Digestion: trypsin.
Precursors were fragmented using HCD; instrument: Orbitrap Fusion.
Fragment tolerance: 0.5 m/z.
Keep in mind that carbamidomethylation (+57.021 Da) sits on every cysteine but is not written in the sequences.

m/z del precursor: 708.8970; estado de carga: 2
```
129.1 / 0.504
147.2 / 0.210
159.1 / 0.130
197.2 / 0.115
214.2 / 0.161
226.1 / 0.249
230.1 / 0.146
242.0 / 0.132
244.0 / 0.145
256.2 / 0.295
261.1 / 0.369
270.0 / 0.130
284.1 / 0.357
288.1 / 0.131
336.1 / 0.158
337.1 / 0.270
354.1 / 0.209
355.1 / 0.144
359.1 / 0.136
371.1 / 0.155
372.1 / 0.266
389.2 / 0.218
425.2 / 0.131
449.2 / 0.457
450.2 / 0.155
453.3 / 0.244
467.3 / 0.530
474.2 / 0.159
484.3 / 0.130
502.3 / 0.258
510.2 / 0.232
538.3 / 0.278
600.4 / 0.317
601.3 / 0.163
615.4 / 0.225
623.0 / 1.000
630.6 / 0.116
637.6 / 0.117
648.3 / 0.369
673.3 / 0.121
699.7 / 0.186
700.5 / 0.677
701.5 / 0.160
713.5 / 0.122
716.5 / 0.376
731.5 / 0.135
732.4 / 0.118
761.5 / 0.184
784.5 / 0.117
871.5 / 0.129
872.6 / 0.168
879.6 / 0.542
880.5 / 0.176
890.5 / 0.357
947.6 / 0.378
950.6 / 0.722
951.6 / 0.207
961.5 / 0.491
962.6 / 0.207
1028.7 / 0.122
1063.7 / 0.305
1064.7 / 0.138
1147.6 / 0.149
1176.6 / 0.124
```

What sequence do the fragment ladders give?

The precursor is at m/z 708.8970, its charge is 2+, and its neutral mass is 1415.779 Da.

Here is the y series, read from the C-terminus and starting from water plus a proton (19.018):
y1 147.2: +128.2 = K/Q
y2 261.1: +113.9 = N
y3 389.2: +128.1 = K/Q
y4 502.3: +113.1 = L/I
y5 615.4: +113.1 = L/I
y6 716.5: +101.1 = T
y7 879.6: +163.1 = Y
y8 950.6: +71.0 = A
y9 1063.7: +113.1 = L/I
From the last y ion to the intact peptide (MH+): 353.1 = a gap that this step does not resolve

b ladder as read from the N-terminus, with a proton (1.007) as the base:
b2 226.1: +225.1 = a gap that fits K/Q + P (order open)
b3 354.1: +128.0 = K/Q
b4 467.3: +113.2 = L/I
b5 538.3: +71.0 = A
b? 1028.7: +490.4 = a gap that this step does not resolve
Between the last b ion and the whole peptide (MH+ - H2O): 370.1 = a gap that this step does not resolve

Putting the steps together: (225.1 Da)(K/Q)LAYTLL(K/Q)N(K/Q). This is not a full sequence. Read L as L or I.

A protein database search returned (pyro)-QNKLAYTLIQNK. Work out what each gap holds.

(pyro)-QN weighs 225.075, for the gap of 225.1.
Calculated mass 1415.777 Da; observed 1415.779 Da.

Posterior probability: 99%
Peaks accounted for: y1-H2O = 129.1; y1 = 147.2; b2 = 226.1; y2 = 261.1; b3-H2O = 336.1; b3-NH3 = 337.1; b3 = 354.1; y3 = 389.2; b4-H2O = 449.2; b4 = 467.3; y4-H2O = 484.3; y4 = 502.3; b5 = 538.3; y5 = 615.4; y6 = 716.5; y7 = 879.6; y7 M+1 = 880.5; y8 = 950.6; y8 M+1 = 951.6; b9 = 1028.7; y9 = 1063.7; y9 M+1 = 1064.7